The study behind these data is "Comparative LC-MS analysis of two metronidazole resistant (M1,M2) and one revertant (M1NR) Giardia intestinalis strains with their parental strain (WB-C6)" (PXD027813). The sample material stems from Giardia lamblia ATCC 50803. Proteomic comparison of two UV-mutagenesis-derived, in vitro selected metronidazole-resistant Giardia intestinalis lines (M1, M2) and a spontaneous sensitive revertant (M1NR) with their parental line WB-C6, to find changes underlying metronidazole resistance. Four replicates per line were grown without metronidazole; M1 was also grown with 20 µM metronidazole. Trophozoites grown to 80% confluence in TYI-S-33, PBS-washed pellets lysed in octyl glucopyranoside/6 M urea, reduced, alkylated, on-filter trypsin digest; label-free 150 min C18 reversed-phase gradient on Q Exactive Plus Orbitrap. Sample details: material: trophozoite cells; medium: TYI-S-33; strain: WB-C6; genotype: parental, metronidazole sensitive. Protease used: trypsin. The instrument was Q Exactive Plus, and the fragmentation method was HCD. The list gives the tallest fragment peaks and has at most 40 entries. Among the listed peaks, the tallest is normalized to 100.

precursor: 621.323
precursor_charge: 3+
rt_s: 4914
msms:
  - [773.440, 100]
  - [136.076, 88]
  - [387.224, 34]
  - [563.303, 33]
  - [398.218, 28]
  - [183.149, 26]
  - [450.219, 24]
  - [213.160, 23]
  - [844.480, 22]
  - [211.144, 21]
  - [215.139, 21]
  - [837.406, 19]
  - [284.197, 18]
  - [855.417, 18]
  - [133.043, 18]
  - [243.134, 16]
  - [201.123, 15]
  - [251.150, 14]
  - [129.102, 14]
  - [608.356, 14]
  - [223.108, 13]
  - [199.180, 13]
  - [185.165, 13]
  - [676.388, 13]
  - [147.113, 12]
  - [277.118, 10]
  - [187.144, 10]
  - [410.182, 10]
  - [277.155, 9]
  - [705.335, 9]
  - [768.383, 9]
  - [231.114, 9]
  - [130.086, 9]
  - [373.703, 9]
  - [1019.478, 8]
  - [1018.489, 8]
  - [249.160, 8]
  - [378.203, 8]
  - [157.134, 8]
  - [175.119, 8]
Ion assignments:
ion	m/z
y1 +K	147.113
y4 +SSE	450.219
y5 +I	563.303
y6 +I	676.388
y7 +P	773.440
y7++	387.224
y8 +A	844.480
b2 +IH	251.150
b3 +F	398.218
b5 +PL	608.356
b6 +C(+57.02)	768.383
b7 +S	855.417
b8 +Y	1018.489
y1-H2O	129.102
y1-NH3	130.086
b7-H2O	837.406
internal PL-CO	183.149
internal IS	201.123
internal PL	211.144
immonium C(cam)	133.043
immonium Y	136.076
Peptide: IHFPLC(+57.02)SYAPIISSEK
ID confidence: 0.99
Elemental formula: C86H132N20O24S
Monoisotopic mass: 1860.9444 Da
Intensity explained: 71%
Bond coverage: 11 of 15
Protein match: Tubulin alpha chain (GL50803_00103676, A8BPC0)
Location: 265-280
Taxon: Giardia intestinalis